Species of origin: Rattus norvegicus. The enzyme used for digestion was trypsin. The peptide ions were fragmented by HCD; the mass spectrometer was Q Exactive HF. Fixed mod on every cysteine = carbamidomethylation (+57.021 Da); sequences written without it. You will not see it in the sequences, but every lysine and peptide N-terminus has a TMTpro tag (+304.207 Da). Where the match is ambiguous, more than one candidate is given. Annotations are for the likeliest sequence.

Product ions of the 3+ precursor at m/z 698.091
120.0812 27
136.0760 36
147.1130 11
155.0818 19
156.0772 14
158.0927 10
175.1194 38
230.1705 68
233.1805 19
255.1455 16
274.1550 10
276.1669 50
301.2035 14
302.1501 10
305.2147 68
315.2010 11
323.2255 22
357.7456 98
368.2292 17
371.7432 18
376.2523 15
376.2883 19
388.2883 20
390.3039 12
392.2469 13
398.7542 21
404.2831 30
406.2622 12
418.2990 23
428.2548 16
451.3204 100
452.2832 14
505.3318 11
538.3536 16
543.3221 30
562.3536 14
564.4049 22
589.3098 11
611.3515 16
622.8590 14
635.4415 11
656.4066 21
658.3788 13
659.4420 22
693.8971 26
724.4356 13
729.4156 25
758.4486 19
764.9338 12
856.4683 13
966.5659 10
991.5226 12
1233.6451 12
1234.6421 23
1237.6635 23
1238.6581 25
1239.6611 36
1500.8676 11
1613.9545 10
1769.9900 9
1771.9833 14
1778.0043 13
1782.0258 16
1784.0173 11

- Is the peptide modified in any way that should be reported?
  Negative.

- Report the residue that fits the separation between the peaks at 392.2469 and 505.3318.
  Taking the difference yields 113.0849, in agreement with leucine or isoleucine (L/I), residue mass 113.0841.

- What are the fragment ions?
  {"451.3204": "y1 +K", "564.4049": "y2 +L", "635.4415": "y3 +A", "392.2469": "b1 +S", "505.3318": "b2 +I", "622.8590": "b8^2+", "658.3788": "b9^2+ +A", "693.8971": "b10^2+ +A", "729.4156": "b11^2+ +A", "764.9338": "b12^2+ +A", "758.4486": "b4-NH3", "428.2548": "b5-NH3^2+", "305.2147": "intact tag"}

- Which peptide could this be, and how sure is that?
  #1 SINRPMLQAAAALK: 99%